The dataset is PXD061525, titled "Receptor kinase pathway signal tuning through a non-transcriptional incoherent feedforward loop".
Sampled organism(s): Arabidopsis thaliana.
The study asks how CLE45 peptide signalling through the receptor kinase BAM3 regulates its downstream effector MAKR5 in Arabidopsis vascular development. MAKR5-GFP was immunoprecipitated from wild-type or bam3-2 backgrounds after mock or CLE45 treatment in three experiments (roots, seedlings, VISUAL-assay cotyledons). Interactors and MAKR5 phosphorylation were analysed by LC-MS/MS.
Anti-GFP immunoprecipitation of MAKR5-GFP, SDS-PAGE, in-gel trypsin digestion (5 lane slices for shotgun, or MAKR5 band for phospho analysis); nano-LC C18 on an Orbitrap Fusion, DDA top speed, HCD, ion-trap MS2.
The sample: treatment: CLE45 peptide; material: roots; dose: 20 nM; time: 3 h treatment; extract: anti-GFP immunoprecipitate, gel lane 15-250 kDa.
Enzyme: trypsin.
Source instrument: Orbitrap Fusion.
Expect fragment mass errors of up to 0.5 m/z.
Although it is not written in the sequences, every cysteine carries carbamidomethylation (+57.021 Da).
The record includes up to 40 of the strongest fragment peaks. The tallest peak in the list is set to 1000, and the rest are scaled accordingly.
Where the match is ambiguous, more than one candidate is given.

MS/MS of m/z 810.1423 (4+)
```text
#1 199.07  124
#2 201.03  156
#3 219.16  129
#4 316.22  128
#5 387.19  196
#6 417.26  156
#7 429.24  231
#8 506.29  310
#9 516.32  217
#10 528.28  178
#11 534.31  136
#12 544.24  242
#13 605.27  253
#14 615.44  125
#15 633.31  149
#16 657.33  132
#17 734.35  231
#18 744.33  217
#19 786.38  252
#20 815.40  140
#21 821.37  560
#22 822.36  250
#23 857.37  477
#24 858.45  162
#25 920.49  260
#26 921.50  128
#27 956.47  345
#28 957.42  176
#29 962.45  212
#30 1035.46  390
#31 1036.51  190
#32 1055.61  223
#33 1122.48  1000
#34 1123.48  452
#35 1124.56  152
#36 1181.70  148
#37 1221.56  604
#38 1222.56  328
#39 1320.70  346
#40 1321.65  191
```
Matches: {"FAESVVEAEPETTDIEAVVVSDVSEVTEEK": "probable, 90%"}
Elemental formula: C139H221N31O57
Error: +1.6 ppm
Backbone bonds with an ion: 13 of 29
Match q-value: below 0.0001
Measured neutral mass: 3236.540 Da
Order not fixed by the main ion series: F1-A2, E3-V5, E7-E9, P10-V18, T27-K30
Annotation:
506.29 y4
605.27 y5 +V
734.35 y6 +E
821.37 y7 +S
920.49 y8 +V
1035.46 y9 +D
1122.48 y10 +S
1221.56 y11 +V
1320.70 y12 +V
219.16 b2 +FA
534.31 b5 +ESV
633.31 b6 +V
962.45 b9 +EAE
387.19 y3-H2O
201.03 b2-H2O
516.32 b5-H2O
744.33 b7-H2O
815.40 b8-H2O
417.26 b4-H2O or b8^2+
822.36 y7 isotope
921.50 y8 isotope
1036.51 y9 isotope
1123.48 y10 isotope
1222.56 y11 isotope
1321.65 y12 isotope